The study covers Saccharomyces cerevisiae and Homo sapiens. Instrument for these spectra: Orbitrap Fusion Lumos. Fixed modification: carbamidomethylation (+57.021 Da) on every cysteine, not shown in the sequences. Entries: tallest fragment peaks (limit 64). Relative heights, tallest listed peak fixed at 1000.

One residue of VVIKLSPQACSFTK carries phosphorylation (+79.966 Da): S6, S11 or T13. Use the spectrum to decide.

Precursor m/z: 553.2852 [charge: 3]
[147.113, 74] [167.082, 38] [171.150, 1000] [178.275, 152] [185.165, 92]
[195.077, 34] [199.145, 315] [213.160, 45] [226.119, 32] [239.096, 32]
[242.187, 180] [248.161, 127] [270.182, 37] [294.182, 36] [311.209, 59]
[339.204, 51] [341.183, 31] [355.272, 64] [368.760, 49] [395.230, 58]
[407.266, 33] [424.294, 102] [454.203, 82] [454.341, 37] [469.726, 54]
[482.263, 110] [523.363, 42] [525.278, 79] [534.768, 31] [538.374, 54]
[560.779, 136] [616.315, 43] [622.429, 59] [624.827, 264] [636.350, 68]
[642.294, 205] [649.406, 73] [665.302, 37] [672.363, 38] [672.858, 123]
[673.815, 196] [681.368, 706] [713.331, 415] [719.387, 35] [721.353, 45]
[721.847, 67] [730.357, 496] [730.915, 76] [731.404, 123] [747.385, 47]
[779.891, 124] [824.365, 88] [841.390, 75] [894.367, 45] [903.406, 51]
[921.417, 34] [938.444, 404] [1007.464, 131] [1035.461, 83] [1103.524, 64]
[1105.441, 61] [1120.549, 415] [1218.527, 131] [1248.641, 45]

The answer is S6, corresponding to VVIKLS[+79.9663]PQACSFTK. Agreement with y5 at 642.294, y6 at 713.331 and y8 at 938.444 is found for S6 but not for S11. Agreement with y5 at 642.294, y6 at 713.331 and y8 at 938.444 is found for S6 but not for T13.

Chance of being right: 99%
Labelled peaks: 147.11 -> y1, 248.16 -> y2, 395.23 -> y3, 482.26 -> y4, 642.29 -> y5, 713.33 -> y6, 841.39 -> y7, 938.44 -> y8, 469.73 -> y8++, 1105.44 -> y9, 1218.53 -> y10, 673.82 -> y11++, 730.36 -> y12++, 779.89 -> y13++, 199.15 -> b2, 824.37 -> y7-NH3, 921.42 -> y8-NH3, 1007.46 -> y9-H3PO4, 1120.55 -> y10-H3PO4, 560.78 -> y10-H3PO4++, 1248.64 -> y11-H3PO4, 624.83 -> y11-H3PO4++, 665.30 -> y11-NH3++, 681.37 -> y12-H3PO4++, 721.35 -> y12-H2O++, 721.85 -> y12-NH3++, 622.43 -> b6-H3PO4, 171.15 -> a2, 185.17 -> int VI-CO, 213.16 -> int VI, 226.12 -> int PQ, 242.19 -> int IK, 355.27 -> int IKL, 454.34 -> int VIKL